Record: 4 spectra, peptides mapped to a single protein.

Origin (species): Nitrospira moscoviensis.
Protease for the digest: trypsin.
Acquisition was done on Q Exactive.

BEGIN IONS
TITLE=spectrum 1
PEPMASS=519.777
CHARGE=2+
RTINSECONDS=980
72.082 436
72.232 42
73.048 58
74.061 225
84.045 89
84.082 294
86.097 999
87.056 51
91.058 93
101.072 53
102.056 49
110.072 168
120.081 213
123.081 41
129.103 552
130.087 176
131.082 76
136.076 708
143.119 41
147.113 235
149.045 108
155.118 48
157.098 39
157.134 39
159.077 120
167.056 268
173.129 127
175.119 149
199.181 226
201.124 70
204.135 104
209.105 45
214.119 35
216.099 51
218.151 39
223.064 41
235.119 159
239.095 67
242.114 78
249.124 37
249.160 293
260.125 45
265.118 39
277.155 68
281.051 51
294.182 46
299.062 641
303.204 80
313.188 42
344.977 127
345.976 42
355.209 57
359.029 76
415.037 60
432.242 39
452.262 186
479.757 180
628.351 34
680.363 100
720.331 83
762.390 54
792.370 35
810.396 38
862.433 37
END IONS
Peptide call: TGTVTFEVGK
Confidence: very strong, 99%
Peak assignments: 147.113: y1 +K, 204.135: y2 +G, 303.204: y3 +V, 432.242: y4 +E, 680.363: y6 +TF, 159.077: b2 +TG, 260.125: b3 +T, 129.103: y1-H2O, 130.087: y1-NH3, 242.114: b3-H2O, 74.061: a1, 131.082: a2, 72.082: immonium V, 84.045: immonium E-H2O, 84.082: immonium K-NH3, 102.056: immonium E, 120.081: immonium F

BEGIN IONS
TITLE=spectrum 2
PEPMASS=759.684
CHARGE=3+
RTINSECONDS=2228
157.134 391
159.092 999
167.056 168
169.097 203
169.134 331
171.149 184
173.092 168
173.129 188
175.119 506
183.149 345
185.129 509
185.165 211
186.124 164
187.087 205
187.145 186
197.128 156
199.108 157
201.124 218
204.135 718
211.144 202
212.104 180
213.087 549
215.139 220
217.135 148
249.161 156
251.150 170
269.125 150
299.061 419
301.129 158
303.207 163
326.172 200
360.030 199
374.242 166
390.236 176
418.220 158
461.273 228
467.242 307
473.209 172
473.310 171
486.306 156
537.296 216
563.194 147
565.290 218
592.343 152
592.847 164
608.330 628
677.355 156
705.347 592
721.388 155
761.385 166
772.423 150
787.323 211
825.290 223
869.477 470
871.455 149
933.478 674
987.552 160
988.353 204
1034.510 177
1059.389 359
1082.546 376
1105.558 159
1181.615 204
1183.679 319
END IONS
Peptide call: GGWM[+15.9949]DFDYAIATPDLM[+15.9949]ASVGK
Confidence: very strong, 99%
Peak assignments: 204.135: y2 +GK, 303.207: y3 +V, 390.236: y4 +S, 461.273: y5 +A, 721.388: y7 +LM[+15.9949], 933.478: y9 +PD, 467.242: y9(2+), 1034.510: y10 +T, 1105.558: y11 +A, 301.129: b3 +GGW, 563.194: b5 +M[+15.9949]D, 825.290: b7 +FD, 988.353: b8 +Y, 1059.389: b9 +A, 186.124: y2-H2O, 772.423: y8-CH4SO, 869.477: y9-CH4SO, 326.172: int PDL, 473.209: int PDLM[+15.9949], 159.092: immonium W

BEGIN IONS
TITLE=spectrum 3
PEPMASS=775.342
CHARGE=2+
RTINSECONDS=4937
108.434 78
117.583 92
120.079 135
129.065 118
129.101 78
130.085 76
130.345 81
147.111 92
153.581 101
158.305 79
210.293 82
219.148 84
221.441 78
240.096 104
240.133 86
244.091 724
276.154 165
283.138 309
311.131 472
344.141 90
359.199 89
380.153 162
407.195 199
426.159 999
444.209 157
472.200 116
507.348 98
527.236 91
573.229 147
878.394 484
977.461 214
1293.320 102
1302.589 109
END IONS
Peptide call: [-17.0265]-QAGADFVGADDLMEK
Confidence: very strong, 99%
Peak assignments: 147.111: y1 +K, 276.154: y2 +E, 407.195: y3 +M, 878.394: y8, 977.461: y9 +V, 240.096: b3 +[-17.0265]-QAG, 311.131: b4 +A, 426.159: b5 +D, 573.229: b6 +F, 129.101: y1-H2O, 130.085: y1-NH3, 283.138: a4, 129.065: int AG, 244.091: int GAD, 344.141: int DDL, 120.079: immonium F

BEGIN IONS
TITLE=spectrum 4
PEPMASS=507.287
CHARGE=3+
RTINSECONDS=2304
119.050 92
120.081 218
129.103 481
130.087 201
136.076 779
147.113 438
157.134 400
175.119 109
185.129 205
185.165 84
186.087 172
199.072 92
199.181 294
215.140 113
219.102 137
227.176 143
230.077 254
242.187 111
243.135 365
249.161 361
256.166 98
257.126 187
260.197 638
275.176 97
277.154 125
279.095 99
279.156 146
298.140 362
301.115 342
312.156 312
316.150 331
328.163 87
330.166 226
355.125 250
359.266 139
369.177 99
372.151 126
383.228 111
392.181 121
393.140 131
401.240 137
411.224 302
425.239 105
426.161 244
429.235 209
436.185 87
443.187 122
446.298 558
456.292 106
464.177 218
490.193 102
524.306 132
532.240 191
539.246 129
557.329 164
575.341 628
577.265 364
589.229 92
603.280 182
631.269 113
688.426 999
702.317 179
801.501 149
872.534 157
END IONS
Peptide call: LYDNAAAIIESVIK
Confidence: very strong, 99%
Peak assignments: 147.113: y1 +K, 260.197: y2 +I, 359.266: y3 +V, 446.298: y4 +S, 575.341: y5 +E, 688.426: y6 +I, 801.501: y7 +I, 277.154: b2 +LY, 392.181: b3 +D, 577.265: b5 +NA, 129.103: y1-H2O, 130.087: y1-NH3, 242.187: y2-H2O, 215.140: y4-NH3(2+), 557.329: y5-H2O, 631.269: b6-NH3, 702.317: b7-NH3, 249.161: a2, 157.134: int AI-CO, 185.129: int AI, 186.087: int NA, 199.181: int II-CO, 227.176: int II, 230.077: int DN, 243.135: int IE, 256.166: int AAI, 257.126: int NAA, 298.140: int ESV-H2O, 301.115: int DNA, 312.156: int IES-H2O, 316.150: int ESV, 328.163: int NAAA, 330.166: int IES, 372.151: int DNAA, 393.140: int YDN, 429.235: int IESV, 464.177: int YDNA, 136.076: immonium Y

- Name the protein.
  Large ribosomal subunit protein uL1 (rplA, A0A0K2G9K8).

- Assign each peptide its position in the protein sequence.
  QAGADFVGADDLMEK (85-99), GGWMDFDYAIATPDLMASVGK (102-122), TGTVTFEVGK (138-147), LYDNAAAIIESVIK (181-194).

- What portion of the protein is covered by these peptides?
  26% of the protein: 60 of 230 residues.